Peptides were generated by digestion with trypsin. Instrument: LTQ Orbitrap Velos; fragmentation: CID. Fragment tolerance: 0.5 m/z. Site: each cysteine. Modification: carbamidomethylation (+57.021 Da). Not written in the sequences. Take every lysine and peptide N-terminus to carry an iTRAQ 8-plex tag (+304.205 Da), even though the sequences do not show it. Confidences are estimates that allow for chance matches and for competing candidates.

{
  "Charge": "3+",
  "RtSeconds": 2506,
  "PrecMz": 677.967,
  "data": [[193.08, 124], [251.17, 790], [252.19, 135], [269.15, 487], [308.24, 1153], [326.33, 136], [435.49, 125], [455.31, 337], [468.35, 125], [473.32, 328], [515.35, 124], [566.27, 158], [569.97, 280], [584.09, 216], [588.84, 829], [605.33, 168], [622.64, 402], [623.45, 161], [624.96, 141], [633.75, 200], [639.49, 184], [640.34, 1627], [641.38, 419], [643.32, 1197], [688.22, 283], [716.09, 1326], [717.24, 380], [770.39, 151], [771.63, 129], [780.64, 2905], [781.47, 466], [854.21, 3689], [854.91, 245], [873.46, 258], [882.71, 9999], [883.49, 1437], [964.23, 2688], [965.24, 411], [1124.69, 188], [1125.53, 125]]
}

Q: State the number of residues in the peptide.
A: Peptide length = 15 residues.

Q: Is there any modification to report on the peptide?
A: Negative.

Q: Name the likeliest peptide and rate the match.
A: YGDFRADDADEFGYS
Posterior probability: 99%

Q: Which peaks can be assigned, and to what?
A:
269.15: y2
473.32: y4
640.34: b3
716.09: b10++
780.64: b11++
854.21: b12++
882.71: b13++
964.23: b14++
251.17: y2-H2O
308.24: y3-H2O
455.31: y4-H2O
873.46: b13-H2O++
641.38: b3 isotope

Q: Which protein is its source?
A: Staphylococcal nuclease domain-containing protein 1 (Snd1, Q66X93, Rattus norvegicus), residues 894 to 908.

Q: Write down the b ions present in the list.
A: b3, b10, b11, b12, b13 and b14.

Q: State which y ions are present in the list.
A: y2 and y4.

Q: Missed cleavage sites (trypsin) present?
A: 1, after R5.